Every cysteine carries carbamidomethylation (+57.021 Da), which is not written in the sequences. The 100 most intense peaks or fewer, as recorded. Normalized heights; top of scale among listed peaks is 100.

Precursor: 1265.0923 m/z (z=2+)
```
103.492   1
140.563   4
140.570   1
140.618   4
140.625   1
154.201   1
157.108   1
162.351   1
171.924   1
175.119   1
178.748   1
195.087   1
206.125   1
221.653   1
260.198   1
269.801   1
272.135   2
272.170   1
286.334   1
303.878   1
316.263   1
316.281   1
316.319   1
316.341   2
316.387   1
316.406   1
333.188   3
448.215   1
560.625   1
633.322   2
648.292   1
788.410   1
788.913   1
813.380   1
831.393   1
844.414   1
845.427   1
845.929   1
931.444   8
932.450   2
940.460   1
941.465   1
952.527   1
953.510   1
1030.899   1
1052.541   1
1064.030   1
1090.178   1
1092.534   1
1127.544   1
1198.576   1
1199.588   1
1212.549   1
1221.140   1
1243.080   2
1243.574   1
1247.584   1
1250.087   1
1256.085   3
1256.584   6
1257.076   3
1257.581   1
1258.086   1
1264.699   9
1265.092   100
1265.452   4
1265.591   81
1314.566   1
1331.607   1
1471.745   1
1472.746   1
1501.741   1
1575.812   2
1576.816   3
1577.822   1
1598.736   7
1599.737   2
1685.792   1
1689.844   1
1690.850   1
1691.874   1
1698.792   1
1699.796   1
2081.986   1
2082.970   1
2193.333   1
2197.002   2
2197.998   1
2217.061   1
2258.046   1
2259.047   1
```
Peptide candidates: {"RDAAASASTPAQAPTSDSPVAEDASR": 0.90}
PTMs: none
Molecular formula: C101H165N33O43
Explained intensity: 82%
Bond coverage: 10 of 25
Observed mass: 2528.170 Da
Order not shown by the fragments: R1-D2, A3-T9, P10-Q12, P14-D17, P19-V20, A21-E22, A24-S25
Ions assigned:
y1 175.119
y3 333.188
y4 448.215
y6 648.292
y8 844.414
y9 931.444
y13 1331.607
y17 1698.792
y24 2258.046
b2 272.135
b9 831.393
b12 1127.544
b13 1198.576
b17 1598.736
b22 2081.986
b23 2197.002
y1-H2O 157.108
y13-NH3 1314.566
b9-H2O 813.380
prec-H2O++ 1256.085
prec-NH3++ 1256.584
prec++ 1265.092
y9 isotope 932.450
b13 isotope 1199.588
prec-NH3++ isotope 1257.076
prec-NH3++ 2nd isotope 1257.581
prec-NH3++ 3rd isotope 1258.086
prec++ isotope 1265.591
b17 isotope 1599.737
y17 isotope 1699.796
b23 isotope 2197.998
y24 isotope 2259.047

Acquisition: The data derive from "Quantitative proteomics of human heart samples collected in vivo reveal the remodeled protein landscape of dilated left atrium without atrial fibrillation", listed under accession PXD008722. Organism of origin: Homo sapiens. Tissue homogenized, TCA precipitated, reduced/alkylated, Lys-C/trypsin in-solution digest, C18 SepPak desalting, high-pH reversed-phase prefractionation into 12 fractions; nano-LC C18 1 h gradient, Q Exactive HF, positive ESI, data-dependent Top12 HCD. Sample conditions: material: right atrium biopsy; clinical group: mitral valve regurgitation; fraction: 10. The protease used was trypsin. Fragmentation mode: HCD.